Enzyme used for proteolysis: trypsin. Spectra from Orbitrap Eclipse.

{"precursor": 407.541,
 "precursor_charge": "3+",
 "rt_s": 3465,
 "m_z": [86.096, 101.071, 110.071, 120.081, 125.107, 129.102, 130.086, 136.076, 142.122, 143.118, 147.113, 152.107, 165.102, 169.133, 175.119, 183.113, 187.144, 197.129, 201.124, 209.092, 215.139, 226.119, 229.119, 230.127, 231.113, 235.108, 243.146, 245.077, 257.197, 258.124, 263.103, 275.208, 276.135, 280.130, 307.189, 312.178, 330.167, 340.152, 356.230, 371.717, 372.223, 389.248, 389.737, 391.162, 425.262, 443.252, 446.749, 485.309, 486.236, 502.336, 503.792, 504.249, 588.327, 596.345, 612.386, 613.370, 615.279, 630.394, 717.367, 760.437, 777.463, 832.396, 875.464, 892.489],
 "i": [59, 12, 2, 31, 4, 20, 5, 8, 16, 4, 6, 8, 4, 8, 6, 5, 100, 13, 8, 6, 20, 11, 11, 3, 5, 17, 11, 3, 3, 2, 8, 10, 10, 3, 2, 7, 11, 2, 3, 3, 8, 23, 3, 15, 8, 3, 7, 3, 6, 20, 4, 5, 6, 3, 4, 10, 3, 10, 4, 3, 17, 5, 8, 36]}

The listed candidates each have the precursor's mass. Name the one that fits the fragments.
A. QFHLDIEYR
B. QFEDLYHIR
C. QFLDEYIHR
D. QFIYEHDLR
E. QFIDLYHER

Which one? C, QFLDEYIHR.

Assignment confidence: 0.99
Peak assignments:
| m/z | ion |
|---|---|
| 86.096 | L/I immonium |
| 101.071 | a1 |
| 110.071 | H immonium |
| 120.081 | F immonium |
| 136.076 | Y immonium |
| 175.119 | y1 |
| 258.124 | b2-H2O |
| 276.135 | b2 |
| 312.178 | y2 |
| 425.262 | y3 |
| 486.236 | b4-H2O |
| 504.249 | b4 |
| 588.327 | y4 |
| 615.279 | b5-H2O |
| 717.367 | y5 |
| 832.396 | y6 |
Probable co-eluting peptide: LTLDFQINKK [z=3] - y1 147.113, b2 215.139, y2 275.208, y3 389.248, b4 443.252, y4 502.336, y5 630.394, y6 777.463, y7 892.489